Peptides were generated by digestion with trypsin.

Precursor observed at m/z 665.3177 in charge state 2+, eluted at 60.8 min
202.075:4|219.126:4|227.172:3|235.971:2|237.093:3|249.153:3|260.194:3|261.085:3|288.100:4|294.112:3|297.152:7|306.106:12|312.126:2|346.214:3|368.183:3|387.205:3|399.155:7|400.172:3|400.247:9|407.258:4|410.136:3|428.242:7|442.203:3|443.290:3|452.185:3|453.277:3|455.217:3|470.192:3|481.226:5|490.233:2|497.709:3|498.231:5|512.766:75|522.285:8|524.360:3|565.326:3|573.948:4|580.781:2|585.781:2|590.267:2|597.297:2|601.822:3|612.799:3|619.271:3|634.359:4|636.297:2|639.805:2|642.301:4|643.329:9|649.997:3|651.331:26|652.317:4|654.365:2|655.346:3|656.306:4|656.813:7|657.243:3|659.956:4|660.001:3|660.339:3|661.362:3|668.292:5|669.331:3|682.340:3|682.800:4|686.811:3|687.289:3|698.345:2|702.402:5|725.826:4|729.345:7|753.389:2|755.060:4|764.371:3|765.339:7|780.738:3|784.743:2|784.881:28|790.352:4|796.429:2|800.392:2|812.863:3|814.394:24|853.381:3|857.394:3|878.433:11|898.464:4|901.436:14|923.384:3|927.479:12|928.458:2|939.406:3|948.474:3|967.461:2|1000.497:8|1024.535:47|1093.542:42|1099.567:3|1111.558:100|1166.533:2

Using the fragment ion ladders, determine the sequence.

Precursor m/z 665.3177, charge 2+, neutral mass 1328.621 Da.

y series, C-terminal end first, starting from the mass of water plus a proton (19.018):
y2 260.194: +241.176 = perhaps K + L/I (order unknown)
y3 407.258: +147.064 = F
y4 522.285: +115.027 = D
y5 651.331: +129.046 = E
y6 814.394: +163.063 = Y
y7 927.479: +113.085 = L/I
y8 1024.535: +97.056 = P
y9 1111.558: +87.023 = S
Gap from the last y ion to MH+: 218.07 = perhaps A + M(+15.99), or M + S (order unknown)

The b-ion series, read from the N-terminus, with a start of 1.007 (one proton):
b ion 306.106: +305.099 = an unassigned stretch
b ion 923.384: +617.278 = an unassigned stretch
Delta (MH+ - H2O - last b): 388.23 = an unassigned stretch

That gives (218.07 Da)SPLYEDF(241.176 Da); these steps do not settle the rest. Mass does not tell L from I, so L stands for either.

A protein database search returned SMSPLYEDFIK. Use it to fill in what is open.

Gap 218.07 -> SM (218.073)
Gap 241.176 -> IK (241.179)
The whole peptide comes to 1328.632 Da, against 1328.621 measured.

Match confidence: 99%
Annotation: 260.19 [y2+ +IK], 407.26 [y3+ +F], 522.29 [y4+ +D], 651.33 [y5+ +E], 814.39 [y6+ +Y], 927.48 [y7+ +L], 1024.54 [y8+ +P], 512.77 [y8++], 1111.56 [y9+ +S], 306.11 [b3+ +SMS], 923.38 [b8+], 1093.54 [y9-H2O+], 612.80 [y10-H2O++], 288.10 [b3-H2O+], 498.23 [b5-H2O+], 790.35 [b7-H2O+], 656.31 [precursor-H2O++], 656.81 [precursor-NH3++], 765.34 [int(PLYEDF)]